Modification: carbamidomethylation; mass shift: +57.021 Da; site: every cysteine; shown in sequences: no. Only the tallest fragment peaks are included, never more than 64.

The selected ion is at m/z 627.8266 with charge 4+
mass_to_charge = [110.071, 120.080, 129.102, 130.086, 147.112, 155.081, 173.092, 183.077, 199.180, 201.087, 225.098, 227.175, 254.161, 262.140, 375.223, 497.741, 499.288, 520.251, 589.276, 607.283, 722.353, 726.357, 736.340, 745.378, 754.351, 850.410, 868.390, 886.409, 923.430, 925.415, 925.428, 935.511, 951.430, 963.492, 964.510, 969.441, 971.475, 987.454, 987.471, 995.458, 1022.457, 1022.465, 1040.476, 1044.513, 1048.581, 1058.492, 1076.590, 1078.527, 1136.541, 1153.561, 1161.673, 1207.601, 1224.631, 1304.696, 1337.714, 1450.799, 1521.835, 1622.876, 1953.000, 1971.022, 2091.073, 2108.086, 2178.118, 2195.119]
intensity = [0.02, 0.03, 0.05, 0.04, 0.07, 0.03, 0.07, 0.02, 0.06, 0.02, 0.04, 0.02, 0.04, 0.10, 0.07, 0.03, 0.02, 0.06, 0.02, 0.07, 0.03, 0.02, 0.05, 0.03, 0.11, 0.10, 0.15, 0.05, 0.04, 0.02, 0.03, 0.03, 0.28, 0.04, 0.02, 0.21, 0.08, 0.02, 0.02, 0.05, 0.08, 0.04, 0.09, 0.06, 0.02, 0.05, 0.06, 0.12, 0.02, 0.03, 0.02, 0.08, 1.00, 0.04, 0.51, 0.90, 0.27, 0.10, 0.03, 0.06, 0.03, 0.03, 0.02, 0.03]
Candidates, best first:
#1 EALSHSFNTAIIPRPEGNAQLDK: 99%
Modified residues: none; Chemical formula: C109H174N32O36; Theoretical neutral mass: 2507.2769 Da; Precursor mass error: +0.2 ppm; Intensity explained: 78%; Bonds covered: 14 of 22
Assigned peaks: y1 (147.11); y2 (262.14); y3 (375.22); y7 (745.38); y9 (971.48); y11 (1224.63); y12 (1337.71); y13 (1450.80); y14 (1521.84); y15 (1622.88); y18 (1971.02); y19 (2108.09); y20 (2195.12); b2 (201.09); b8 (886.41); b9 (987.45); b10 (1058.49); y1-H2O (129.10); y1-NH3 (130.09); y11-NH3 (1207.60); y18-H2O (1953.00); y19-NH3 (2091.07); b2-H2O (183.08); b5-H2O (520.25); b6-H2O (607.28); b7-H2O (754.35); b8-H2O (868.39); b9-H2O (969.44); b10-H2O (1040.48); b11-H2O (1153.56); a2 (173.09); int(II-CO) (199.18); int(SH) (225.10); int(II) (227.18); int(PR) (254.16); immonium H (110.07); immonium F (120.08)

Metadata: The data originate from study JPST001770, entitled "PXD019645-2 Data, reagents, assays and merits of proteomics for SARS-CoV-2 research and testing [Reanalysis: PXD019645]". The digestion used trypsin. The instrument was Orbitrap Fusion Lumos.